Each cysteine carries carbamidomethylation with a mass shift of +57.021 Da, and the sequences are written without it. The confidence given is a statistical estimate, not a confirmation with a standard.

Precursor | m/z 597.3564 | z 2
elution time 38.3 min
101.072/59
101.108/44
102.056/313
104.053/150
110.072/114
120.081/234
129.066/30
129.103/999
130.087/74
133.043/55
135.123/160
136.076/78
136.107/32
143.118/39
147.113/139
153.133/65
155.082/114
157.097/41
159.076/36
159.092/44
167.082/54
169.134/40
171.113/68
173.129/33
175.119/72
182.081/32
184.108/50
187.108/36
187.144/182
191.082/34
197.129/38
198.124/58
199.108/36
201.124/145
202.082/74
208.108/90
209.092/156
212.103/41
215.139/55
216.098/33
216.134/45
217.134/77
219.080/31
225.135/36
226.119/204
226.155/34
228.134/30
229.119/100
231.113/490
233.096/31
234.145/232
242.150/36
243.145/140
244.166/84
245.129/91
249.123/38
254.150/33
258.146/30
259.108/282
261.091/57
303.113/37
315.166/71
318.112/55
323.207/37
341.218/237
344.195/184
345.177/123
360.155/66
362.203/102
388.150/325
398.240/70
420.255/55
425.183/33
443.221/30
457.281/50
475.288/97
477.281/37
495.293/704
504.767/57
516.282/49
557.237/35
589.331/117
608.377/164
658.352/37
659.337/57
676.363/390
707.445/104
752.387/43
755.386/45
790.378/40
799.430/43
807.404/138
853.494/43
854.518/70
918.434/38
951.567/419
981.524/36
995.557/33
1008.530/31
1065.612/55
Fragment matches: 147.113 y1 | 244.166 y2 | 341.218 y3 | 398.240 y4 | 495.293 y5 | 608.377 y6 | 707.445 y7 | 854.518 y8 | 951.567 y9 | 1065.612 y10 | 243.145 b2 | 853.494 b8 | 129.103 y1-H2O | 130.087 y1-NH3 | 226.155 y2-H2O | 323.207 y3-H2O | 225.135 b2-H2O | 226.119 b2-NH3 | 101.108 a1 | 344.195 int(PFV) | 457.281 int(PFVL) | 120.081 immonium F
Proposed peptides:
* KNPFVLPGPPK (0.99)
Mods: none; Error: +1.2 ppm; Explained intensity: 39%; Bonds covered: 10 of 10; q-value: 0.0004; Order not fixed by the main ion series: none

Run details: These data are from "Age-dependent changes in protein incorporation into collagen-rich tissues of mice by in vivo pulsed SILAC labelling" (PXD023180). The sample was taken from Mus musculus. Sample conditions: treatment: pulsed SILAC heavy lysine diet. Protease: trypsin. Precursors were fragmented using HCD.